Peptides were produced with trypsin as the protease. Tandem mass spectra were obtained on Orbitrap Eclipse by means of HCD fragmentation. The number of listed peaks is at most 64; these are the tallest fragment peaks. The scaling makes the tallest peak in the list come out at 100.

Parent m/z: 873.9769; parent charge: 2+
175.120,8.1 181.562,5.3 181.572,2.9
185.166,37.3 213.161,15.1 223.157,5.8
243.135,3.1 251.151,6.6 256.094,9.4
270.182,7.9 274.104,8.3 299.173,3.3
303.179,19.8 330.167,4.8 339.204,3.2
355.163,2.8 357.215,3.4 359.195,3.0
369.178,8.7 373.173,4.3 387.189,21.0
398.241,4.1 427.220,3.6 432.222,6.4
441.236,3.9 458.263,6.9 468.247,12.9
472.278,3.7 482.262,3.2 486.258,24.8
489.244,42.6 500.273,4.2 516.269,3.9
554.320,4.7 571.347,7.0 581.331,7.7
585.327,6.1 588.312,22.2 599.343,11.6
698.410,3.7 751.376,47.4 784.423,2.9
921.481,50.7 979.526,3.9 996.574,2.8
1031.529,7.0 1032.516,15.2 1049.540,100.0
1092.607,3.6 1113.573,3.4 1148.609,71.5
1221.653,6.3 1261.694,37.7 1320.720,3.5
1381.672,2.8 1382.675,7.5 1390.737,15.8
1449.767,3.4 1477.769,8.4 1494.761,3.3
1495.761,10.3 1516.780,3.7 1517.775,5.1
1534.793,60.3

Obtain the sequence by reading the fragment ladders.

The 2+ precursor at m/z 873.9769 corresponds to a neutral mass of 1745.939 Da.

Beginning at water plus a proton (19.018), read the y ions from the C-terminus:
y1 175.120: +156.102 = R
y ion 303.179: +128.059 = a gap that may be Q, or A + G (this step gives no order)
y ion 432.222: +129.043 = E
y ion 489.244: +57.022 = G
y ion 588.312: +99.068 = V
y ion 751.376: +163.064 = Y
y ion 921.481: +170.105 = a gap that may be A + V, or G + L/I (this step gives no order)
y ion 1049.540: +128.059 = Q
y ion 1148.609: +99.069 = V
y ion 1261.694: +113.085 = L/I
y ion 1390.737: +129.043 = E
y ion 1477.769: +87.032 = S
y ion 1534.793: +57.024 = G
Step from the last y ion to MH+: 212.15 = a gap that may be L/I + V (this step gives no order)

b ladder, starting at 1.007 for a proton, read from the N-terminus:
b2 213.161: +212.154 = a gap that may be L/I + V (this step gives no order)
b3 270.182: +57.021 = G
b4 357.215: +87.033 = S
b5 486.258: +129.043 = E
b6 599.343: +113.085 = L/I
b7 698.410: +99.067 = V
b ion 996.574: +298.164 = an open gap

Combined: {212.154}GSELVQ{170.105}YVGE{128.059}R. These steps give only the mass of each gap. L is written for L/I.

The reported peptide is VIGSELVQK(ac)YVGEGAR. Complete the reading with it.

VI accounts for the 212.154 gap (calc. 212.152).
K(ac) accounts for the 170.105 gap (calc. 170.106).
GA accounts for the 128.059 gap (calc. 128.059).
The peptide's calculated mass is 1745.931 Da.

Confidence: 99%
Assignments:
ion	m/z
y1	175.120
a2	185.166
b2	213.161
int EL	243.135
int GSE-H2O	256.094
b3	270.182
int GSE	274.104
int QK(ac)	299.173
y3	303.179
int SEL	330.167
b4-H2O	339.204
b4	357.215
int IGSE	387.189
int VQK(ac)	398.241
y4	432.222
a5	458.263
b5-H2O	468.247
b5	486.258
y5	489.244
y9-H2O 2+	516.269
a6	571.347
b6-H2O	581.331
y6	588.312
b6	599.343
b7	698.410
y7	751.376
y8	921.481
b9	996.574
y9-H2O	1031.529
y9-NH3	1032.516
y9	1049.540
y10	1148.609
y11	1261.694
y12	1390.737
y13	1477.769
y14-H2O	1516.780
y14-NH3	1517.775
y14	1534.793